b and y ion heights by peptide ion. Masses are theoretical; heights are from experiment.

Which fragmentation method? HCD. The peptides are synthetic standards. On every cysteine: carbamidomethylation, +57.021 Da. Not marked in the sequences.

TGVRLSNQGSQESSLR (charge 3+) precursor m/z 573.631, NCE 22
159.076: 8 b2 | 175.119: 8 y1 | 258.145: 3 b3 | 288.203: 3 y2 | 360.188: 35 y6^2 | 364.706: 9 b7^2 | 375.235: 14 y3 | 403.704: 25 y7^2 |
414.246: 3 b4 | 428.735: 51 b8^2 | 432.215: 12 y8^2 | 457.246: 46 b9^2 | 462.267: 62 y4 | 496.244: 16 y9^2 | 500.762: 49 b10^2 | 527.330: 4 b5 |
553.265: 4 y10^2 | 564.791: 34 b11^2 | 591.310: 100 y5 | 614.362: 13 b6 | 629.313: 48 b12^2 | 653.323: 4 y12^2 | 672.829: 9 b13^2 | 719.368: 79 y6 |
728.405: 31 b7 | 731.374: 12 y13^2 | 780.908: 3 y14^2 | 806.400: 34 y7 | 809.419: 9 y15^2 | 856.464: 22 b8 | 863.422: 67 y8 | 913.485: 18 b9 |
1000.517: 14 b10

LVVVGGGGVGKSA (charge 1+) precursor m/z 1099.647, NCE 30
213.160: 35 b2 | 305.182: 15 y3 | 312.228: 51 b3 | 362.203: 28 y4 | 411.297: 12 b4 | 461.272: 18 y5 | 518.293: 21 y6 | 525.340: 9 b6 |
575.315: 25 y7 | 632.336: 28 y8 | 639.382: 65 b8 | 689.358: 100 y9 | 738.451: 29 b9 | 788.426: 49 y10 | 795.472: 10 b10 | 887.495: 39 y11 |
923.567: 16 b11 | 1010.599: 42 b12

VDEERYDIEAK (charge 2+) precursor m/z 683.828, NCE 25
147.113: 29 y1 | 215.103: 5 b2 | 218.150: 100 y2 | 344.145: 3 b3 | 347.193: 11 y3 | 447.738: 4 y7^2 | 454.193: 3 b7^2 | 460.277: 41 y4 |
473.188: 2 b4 | 510.735: 2 b8^2 | 512.259: 19 y8^2 | 575.257: 9 b9^2 | 575.304: 2 y5 | 576.780: 83 y9^2 | 610.775: 5 b10^2 | 629.289: 3 b5 |
634.294: 6 y10^2 | 738.367: 4 y6 | 792.352: 2 b6 | 894.468: 3 y7 | 907.379: 47 b7 | 1020.463: 18 b8 | 1023.511: 1 y8 | 1149.506: 92 b9 |
1152.553: 3 y9 | 1220.543: 41 b10

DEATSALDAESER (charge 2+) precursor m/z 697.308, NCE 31
175.119: 15 y1 | 245.077: 100 b2 | 304.162: 5 y2 | 316.114: 39 b3 | 391.194: 16 y3 | 417.162: 16 b4 | 520.236: 15 y4 | 575.231: 6 b6 |
591.273: 38 y5 | 688.315: 21 b7 | 706.300: 65 y6 | 819.384: 74 y7 | 890.421: 52 y8 | 977.453: 83 y9 | 1078.501: 49 y10 | 1149.538: 24 y11

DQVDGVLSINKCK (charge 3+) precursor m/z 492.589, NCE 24
147.113: 1 y1 | 244.093: 37 b2 | 307.143: 2 y2 | 343.161: 4 b3 | 375.202: 4 y6^2 | 431.744: 10 y7^2 | 435.238: 1 y3 | 509.789: 21 y9^2 |
549.281: 3 y4 | 567.303: 60 y10^2 | 616.837: 100 y11^2 | 662.365: 4 y5 | 749.397: 11 y6 | 862.482: 9 y7

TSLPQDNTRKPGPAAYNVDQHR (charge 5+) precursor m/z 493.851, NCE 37
156.593: 5 y2^2 | 175.119: 47 y1 | 189.087: 39 b2 | 220.622: 4 y3^2 | 278.135: 4 y4^2 | 312.178: 22 y2 | 327.670: 9 y5^2 | 384.691: 4 y6^2 |
440.236: 78 y3 | 466.223: 12 y7^2 | 501.741: 5 y8^2 | 537.260: 6 y9^2 | 555.263: 100 y4 | 585.786: 5 y10^2 | 642.309: 4 b6 | 646.989: 3 y17^3 |
654.332: 40 y5 | 662.823: 3 y12^2 | 689.675: 7 y18^3 | 722.026: 11 y19^3 | 768.375: 42 y6 | 912.467: 5 y16^2 | 931.438: 15 y7 | 969.980: 6 y17^2 |
1002.475: 7 y8

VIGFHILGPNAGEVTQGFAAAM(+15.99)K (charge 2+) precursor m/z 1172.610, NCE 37
147.113: 15 y1 | 213.160: 11 b2 | 270.181: 17 b3 | 294.148: 22 y2 | 365.185: 19 y3 | 436.222: 17 y4 | 507.260: 12 y5 | 554.309: 100 b5 |
667.393: 57 b6 | 711.349: 8 y7 | 780.477: 24 b7 | 837.498: 12 b8 | 839.408: 5 y8 | 839.417: 5 y17^2 | 1119.631: 7 b11 | 1305.695: 11 b13

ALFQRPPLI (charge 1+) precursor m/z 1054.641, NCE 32
185.128: 2 b2 | 332.197: 5 b3 | 342.239: 4 y3 | 439.292: 77 y4 | 460.255: 4 b4 | 595.393: 4 y5 | 616.357: 100 b5 | 713.409: 3 b6 |
723.451: 2 y6 | 923.546: 6 b8